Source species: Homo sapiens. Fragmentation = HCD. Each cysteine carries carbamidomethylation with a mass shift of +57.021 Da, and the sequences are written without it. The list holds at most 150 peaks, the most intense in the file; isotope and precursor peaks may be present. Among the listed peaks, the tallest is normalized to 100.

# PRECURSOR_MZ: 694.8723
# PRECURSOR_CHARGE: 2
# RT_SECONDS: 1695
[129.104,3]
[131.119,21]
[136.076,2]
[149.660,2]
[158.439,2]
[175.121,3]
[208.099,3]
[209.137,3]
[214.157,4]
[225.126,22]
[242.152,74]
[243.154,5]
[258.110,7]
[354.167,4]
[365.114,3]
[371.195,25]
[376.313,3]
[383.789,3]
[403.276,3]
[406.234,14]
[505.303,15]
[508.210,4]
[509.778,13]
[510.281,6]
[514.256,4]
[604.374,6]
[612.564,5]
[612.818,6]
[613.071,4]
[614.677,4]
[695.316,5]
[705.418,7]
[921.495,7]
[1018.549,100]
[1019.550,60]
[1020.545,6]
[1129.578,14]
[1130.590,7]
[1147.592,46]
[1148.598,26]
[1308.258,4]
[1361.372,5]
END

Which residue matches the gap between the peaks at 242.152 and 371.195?
The separation is 129.043, consistent with glutamine (Q) with deamidation at residue mass 129.043.

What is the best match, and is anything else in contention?
LQQ[Deamidated]PSETVVTSAK
Match confidence: 0.99

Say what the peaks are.
y1-H2O 129.104
a2 214.157
b2-NH3 225.126
b2 242.152
b2 isotope 243.154
internal QQ[Deamidated] 258.110
b3-NH3 354.167
b3 371.195
y4 406.234
y5 505.303
y10++ 509.778
y10++ isotope 510.281
internal PSETV 514.256
y6 604.374
y7 705.418
y9 921.495
y10 1018.549
y10 isotope 1019.550
y10 2nd isotope 1020.545
y11-H2O 1129.578
y11-H2O isotope 1130.590
y11 1147.592
y11 isotope 1148.598

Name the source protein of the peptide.
Perilipin-5 (PLIN5, Q00G26), residues 107 to 119.

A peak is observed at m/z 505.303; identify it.
The ion observed at m/z 505.303 is y5. It represents the last 5 residues (VTSAK), charge 1+.

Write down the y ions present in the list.
y4, y5, y6, y7, y9, y10 and y11.

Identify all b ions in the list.
b2 and b3.